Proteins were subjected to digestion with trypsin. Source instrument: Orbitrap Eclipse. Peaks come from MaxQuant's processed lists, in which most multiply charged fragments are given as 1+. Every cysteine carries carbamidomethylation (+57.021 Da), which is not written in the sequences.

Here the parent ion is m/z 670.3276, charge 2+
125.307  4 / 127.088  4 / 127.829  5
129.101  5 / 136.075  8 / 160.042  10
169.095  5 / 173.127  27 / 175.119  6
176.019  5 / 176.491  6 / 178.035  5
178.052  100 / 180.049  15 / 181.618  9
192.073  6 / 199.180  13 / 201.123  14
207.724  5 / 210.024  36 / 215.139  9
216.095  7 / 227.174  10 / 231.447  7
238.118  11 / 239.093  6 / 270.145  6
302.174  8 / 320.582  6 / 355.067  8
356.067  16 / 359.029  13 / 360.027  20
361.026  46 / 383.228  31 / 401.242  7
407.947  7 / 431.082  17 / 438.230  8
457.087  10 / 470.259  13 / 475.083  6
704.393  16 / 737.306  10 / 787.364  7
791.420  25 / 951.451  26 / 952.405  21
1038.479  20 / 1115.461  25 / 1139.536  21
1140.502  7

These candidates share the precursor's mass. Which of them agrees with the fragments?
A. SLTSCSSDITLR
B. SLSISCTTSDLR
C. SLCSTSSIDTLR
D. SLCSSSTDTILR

SLTSCSSDITLR (A). b and y ions matched to peaks: 8 for A, 4 for B, 5 for C and 3 for D.

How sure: 99%
Assigned peaks: a2 (173.127); y1 (175.119); b2 (201.123); b3 (302.174); y6 (704.393); y7 (791.420); y8 (951.451); y9 (1038.479); y10 (1139.536)